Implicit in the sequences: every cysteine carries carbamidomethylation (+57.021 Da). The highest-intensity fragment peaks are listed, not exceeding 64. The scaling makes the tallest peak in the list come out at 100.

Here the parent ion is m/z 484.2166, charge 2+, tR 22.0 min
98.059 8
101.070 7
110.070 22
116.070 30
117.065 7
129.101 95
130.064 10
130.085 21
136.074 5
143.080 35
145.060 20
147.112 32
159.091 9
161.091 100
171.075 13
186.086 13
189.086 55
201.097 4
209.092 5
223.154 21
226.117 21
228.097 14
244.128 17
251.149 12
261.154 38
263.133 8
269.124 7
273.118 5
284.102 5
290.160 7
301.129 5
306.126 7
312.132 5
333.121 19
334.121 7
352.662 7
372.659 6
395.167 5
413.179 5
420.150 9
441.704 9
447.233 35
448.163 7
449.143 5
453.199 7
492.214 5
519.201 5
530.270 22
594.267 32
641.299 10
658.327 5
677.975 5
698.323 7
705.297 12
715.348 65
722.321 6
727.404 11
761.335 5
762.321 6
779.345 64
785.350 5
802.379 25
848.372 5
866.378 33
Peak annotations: {"y1+ +K": 147.112, "y2+ +N": 261.154, "y3+ +W": 447.233, "y4+ +M[+15.9949]": 594.267, "y5+ +Q": 722.321, "y6+ +G": 779.345, "y7+ +S": 866.378, "b2+ +TS": 189.086, "y1-H2O+": 129.101, "y1-NH3+": 130.085, "y2-NH3+": 244.128, "y4-CH4SO+": 530.270, "y5-CH4SO+": 658.327, "y5-NH3+": 705.297, "y6-CH4SO+": 715.348, "y6-NH3+": 762.321, "y7-CH4SO+": 802.379, "y7-H2O+": 848.372, "b2-H2O+": 171.075, "b3-H2O+": 228.097, "a2+": 161.091, "int. SG-CO": 117.065, "int. SG": 145.060, "int. GQ": 186.086, "int. SGQ": 273.118, "int. WN": 301.129, "int. M[+15.9949]W-CO": 306.126, "int. GQM[+15.9949]": 333.121, "int. M[+15.9949]W": 334.121, "int. SGQM[+15.9949]": 420.150, "int. M[+15.9949]WN": 448.163, "int. GQM[+15.9949]W": 519.201, "Imm-Q": 101.070, "Imm-W": 159.091}
Possible sequences: {"TSGQM[+15.9949]WNK": "99%"}
Modifications: oxidation on M5
Monoisotopic mass: 966.4229 Da
Precursor mass error: -4.4 ppm
Explained intensity: 73%
Backbone bonds with an ion: 7 of 7
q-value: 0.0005
Residues the ladder does not order: none

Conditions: The sample analysed here came from Flavobacterium johnsoniae UW101. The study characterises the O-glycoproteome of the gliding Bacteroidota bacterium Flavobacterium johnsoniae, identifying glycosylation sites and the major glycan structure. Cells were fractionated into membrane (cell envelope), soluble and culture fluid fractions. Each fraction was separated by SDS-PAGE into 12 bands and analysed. Recorded for this sample: strain: UW101; material: soluble fraction; extract: SDS-PAGE gel bands, trypsin digest. The peptides result from digestion with trypsin. Instrument | Orbitrap Fusion Lumos.